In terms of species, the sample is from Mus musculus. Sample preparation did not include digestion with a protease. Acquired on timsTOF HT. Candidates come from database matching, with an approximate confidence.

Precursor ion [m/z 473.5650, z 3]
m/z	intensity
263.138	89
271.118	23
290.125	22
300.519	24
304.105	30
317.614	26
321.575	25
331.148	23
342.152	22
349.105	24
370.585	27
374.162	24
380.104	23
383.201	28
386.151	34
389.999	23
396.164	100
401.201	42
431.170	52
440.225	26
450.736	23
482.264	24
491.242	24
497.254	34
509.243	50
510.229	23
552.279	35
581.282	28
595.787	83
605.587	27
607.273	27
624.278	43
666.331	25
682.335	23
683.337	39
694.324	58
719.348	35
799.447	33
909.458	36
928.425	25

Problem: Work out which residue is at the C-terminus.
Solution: Phenylalanine, symbol F.

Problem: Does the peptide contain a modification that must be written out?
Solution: None to report.

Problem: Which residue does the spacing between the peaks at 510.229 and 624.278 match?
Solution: A gap of 114.049 fits asparagine (N), residue mass 114.043.

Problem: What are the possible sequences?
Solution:
1) DLSGHNLANPHPF (confidence 99%)

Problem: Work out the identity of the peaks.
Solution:
- int. SGHN, 396.164
- y2, 263.138
- y11^2, 595.787
- b6, 624.278
- y8, 909.458
- b7-18, 719.348
- y10^2, 552.279
- y4, 497.254
- b5, 510.229
- y6, 682.335

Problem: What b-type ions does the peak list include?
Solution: b5 and b6.

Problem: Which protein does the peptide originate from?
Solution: Calsyntenin-1 (Clstn1, Q9EPL2), residues 841 to 853.